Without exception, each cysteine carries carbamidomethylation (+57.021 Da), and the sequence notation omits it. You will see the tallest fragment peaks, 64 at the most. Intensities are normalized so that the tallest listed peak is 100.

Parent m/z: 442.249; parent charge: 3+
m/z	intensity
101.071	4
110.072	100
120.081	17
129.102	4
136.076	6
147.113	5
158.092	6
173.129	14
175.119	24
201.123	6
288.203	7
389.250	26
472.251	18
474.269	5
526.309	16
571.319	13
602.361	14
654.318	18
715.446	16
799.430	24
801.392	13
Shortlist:
- SLRDVLDHTIR - secure, 99%
Modifications: none
Chemical formula: C56H97N19O18
Calculated monoisotopic mass: 1323.7259 Da
Observed mass: 1323.725 Da
Order not shown by the fragments: S1-L2, R3-D4, L6-D7
Fragment assignments:
110.072: immonium H
158.092: y1-NH3
173.129: a2
175.119: y1
201.123: b2
288.203: y2
389.250: y3
472.251: b4
526.309: y4
571.319: b5
799.430: b7

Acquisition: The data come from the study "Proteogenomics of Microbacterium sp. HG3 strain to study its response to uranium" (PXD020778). Biological source: Microbacterium sp. Sample details: strain: HG3. The proteins had been digested by trypsin. The instrument in this experiment was Q Exactive HF.